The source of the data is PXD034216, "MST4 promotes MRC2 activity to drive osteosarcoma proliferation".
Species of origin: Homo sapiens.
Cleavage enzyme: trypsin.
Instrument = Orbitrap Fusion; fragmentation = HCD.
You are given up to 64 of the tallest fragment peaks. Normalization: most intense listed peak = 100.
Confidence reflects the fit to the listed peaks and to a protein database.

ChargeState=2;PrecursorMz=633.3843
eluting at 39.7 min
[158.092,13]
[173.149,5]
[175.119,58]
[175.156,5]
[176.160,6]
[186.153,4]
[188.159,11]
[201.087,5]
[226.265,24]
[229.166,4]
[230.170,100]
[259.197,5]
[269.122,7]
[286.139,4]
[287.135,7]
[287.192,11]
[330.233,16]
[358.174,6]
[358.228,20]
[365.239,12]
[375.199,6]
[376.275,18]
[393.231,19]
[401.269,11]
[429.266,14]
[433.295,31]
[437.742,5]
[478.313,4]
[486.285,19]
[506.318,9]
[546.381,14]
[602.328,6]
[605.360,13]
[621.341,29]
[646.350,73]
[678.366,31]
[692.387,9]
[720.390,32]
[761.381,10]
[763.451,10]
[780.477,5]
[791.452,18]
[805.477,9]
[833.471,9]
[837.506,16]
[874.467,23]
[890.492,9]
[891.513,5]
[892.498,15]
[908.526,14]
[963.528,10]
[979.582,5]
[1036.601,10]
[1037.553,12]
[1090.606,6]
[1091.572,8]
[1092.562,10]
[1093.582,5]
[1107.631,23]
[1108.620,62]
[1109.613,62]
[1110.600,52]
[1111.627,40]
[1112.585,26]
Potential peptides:
- (tmt)-GAAGFSIGK(tmt) (99%)
Formula: C52[13C]8H98N12[15N]2O15
Bonds covered: 7 of 8
Protein match: Small ribosomal subunit protein uS5m (MRPS5, P82675)
Protein positions: 252-260
Neutral mass: 1264.754 Da
Ion assignments:
[158.092,13] [n/a]
[173.149,5] [n/a]
[175.119,58] [n/a]
[175.156,5] [n/a]
[176.160,6] [n/a]
[186.153,4] [n/a]
[188.159,11] [n/a]
[201.087,5] [n/a]
[226.265,24] [n/a]
[229.166,4] [n/a]
[230.170,100] [whole tag]
[259.197,5] [a1]
[269.122,7] [n/a]
[286.139,4] [n/a]
[287.135,7] [n/a]
[287.192,11] [b1]
[330.233,16] [a2]
[358.174,6] [n/a]
[358.228,20] [b2]
[365.239,12] [n/a]
[375.199,6] [n/a]
[376.275,18] [y1]
[393.231,19] [n/a]
[401.269,11] [a3]
[429.266,14] [b3]
[433.295,31] [y2]
[437.742,5] [n/a]
[478.313,4] [n/a]
[486.285,19] [b4]
[506.318,9] [n/a]
[546.381,14] [y3]
[602.328,6] [n/a]
[605.360,13] [n/a]
[621.341,29] [n/a]
[646.350,73] [n/a]
[678.366,31] [n/a]
[692.387,9] [n/a]
[720.390,32] [b6]
[761.381,10] [n/a]
[763.451,10] [y5-17]
[780.477,5] [y5]
[791.452,18] [n/a]
[805.477,9] [a7]
[833.471,9] [b7]
[837.506,16] [y6]
[874.467,23] [n/a]
[890.492,9] [b8]
[891.513,5] [y7-17]
[892.498,15] [n/a]
[908.526,14] [y7]
[963.528,10] [n/a]
[979.582,5] [y8]
[1036.601,10] [n/a]
[1037.553,12] [n/a]
[1090.606,6] [n/a]
[1091.572,8] [n/a]
[1092.562,10] [n/a]
[1093.582,5] [n/a]
[1107.631,23] [n/a]
[1108.620,62] [n/a]
[1109.613,62] [n/a]
[1110.600,52] [n/a]
[1111.627,40] [n/a]
[1112.585,26] [n/a]